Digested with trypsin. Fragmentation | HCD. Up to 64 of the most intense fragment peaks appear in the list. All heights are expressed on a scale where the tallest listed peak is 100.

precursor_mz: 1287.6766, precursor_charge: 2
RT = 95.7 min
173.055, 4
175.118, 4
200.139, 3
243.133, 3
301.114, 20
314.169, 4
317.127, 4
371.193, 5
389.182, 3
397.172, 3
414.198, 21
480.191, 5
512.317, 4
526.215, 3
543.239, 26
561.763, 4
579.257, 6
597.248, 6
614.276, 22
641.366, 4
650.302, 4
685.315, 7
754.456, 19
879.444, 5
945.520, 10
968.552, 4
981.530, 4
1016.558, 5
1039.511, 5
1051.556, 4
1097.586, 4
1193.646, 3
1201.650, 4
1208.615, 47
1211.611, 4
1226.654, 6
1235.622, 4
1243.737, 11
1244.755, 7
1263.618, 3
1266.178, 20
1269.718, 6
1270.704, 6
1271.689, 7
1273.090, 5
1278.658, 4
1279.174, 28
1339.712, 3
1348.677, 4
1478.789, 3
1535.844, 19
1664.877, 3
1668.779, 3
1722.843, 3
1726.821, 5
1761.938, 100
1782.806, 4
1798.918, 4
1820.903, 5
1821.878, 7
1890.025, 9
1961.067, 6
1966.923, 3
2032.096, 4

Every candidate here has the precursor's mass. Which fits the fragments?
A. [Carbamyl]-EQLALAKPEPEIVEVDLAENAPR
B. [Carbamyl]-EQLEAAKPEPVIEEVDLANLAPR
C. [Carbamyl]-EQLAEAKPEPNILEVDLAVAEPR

B fits best.

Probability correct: 99%
Fragment annotation: 173.055 = b1, 175.118 = y1, 200.139 = internal-AK, 243.133 = internal-LE, 301.114 = b2, 314.169 = internal-LEA, 371.193 = internal-QLE, 397.172 = b3-NH3, 414.198 = b3, 526.215 = b4-NH3, 543.239 = b4, 597.248 = b5-NH3, 614.276 = b5, 641.366 = y6, 685.315 = b6, 754.456 = y7, 945.520 = y17 2+, 968.552 = y9, 1016.558 = y19 2+, 1039.511 = b9, 1097.586 = y10, 1201.650 = y22 2+, 1208.615 = y11-H2O, 1235.622 = b11, 1278.658 = p-H2O 2+, 1279.174 = p-NH3 2+, 1339.712 = y12, 1535.844 = y14, 1664.877 = y15, 1761.938 = y16, 1820.903 = b16, 1890.025 = y17, 1961.067 = y18, 2032.096 = y19